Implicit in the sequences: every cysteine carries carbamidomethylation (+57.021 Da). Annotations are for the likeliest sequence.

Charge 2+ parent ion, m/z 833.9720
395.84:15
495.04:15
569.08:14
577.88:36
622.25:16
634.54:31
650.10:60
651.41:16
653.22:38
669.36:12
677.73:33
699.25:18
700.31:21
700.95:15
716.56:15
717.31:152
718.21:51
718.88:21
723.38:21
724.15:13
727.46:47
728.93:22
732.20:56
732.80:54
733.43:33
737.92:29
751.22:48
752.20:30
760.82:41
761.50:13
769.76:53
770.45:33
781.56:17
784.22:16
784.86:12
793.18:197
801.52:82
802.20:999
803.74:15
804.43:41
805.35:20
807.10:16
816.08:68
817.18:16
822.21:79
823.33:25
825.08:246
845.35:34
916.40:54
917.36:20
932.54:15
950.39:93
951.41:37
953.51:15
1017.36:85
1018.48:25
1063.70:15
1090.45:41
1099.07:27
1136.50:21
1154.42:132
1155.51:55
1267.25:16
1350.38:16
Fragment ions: 717.31 (y7), 845.35 (y8 +K), 916.40 (y9 +A), 1017.36 (y10 +T), 1154.42 (y11 +H), 577.88 (y11^2), 677.73 (y13^2 +SI), 727.46 (y14^2 +V), 650.10 (b6), 751.22 (b7 +T), 822.21 (b8 +A), 950.39 (b9 +K), 1136.50 (y11-H2O), 825.08 (p-H2O^2), 718.21 (y7+i), 752.20 (b7+i), 823.33 (b8+i), 917.36 (y9+i), 951.41 (b9+i), 1018.48 (y10+i), 1155.51 (y11+i)
Proposed sequence: VNVSIHTAKPGM(ox)VIGK
Confidence in the match: 99%
Next best: -
Mods: oxidation on M12 | Molecular formula: C73H127N21O21S | Monoisotopic mass: 1665.9236 Da | Mass error: +3.5 ppm | Intensity explained: 38% | Bonds covered: 7 of 15 | From protein: Small ribosomal subunit protein uS3 (rpsC, A0A2T5IP89) | Position in protein: 63-78 | Taxon: Trichococcus patagoniensis

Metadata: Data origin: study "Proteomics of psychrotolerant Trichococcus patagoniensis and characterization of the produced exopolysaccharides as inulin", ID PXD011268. The specimen is from Trichococcus patagoniensis. Sample conditions: strain: DSM 18806T; material: cells; treatment: growth at 30 °C; extract: French press lysate, in-gel tryptic digest; fraction: gel slice c. The proteins had been digested by trypsin. Tandem mass spectra were obtained on LTQ Orbitrap by means of CID fragmentation. Fragment m/z values are accurate only to about 0.5.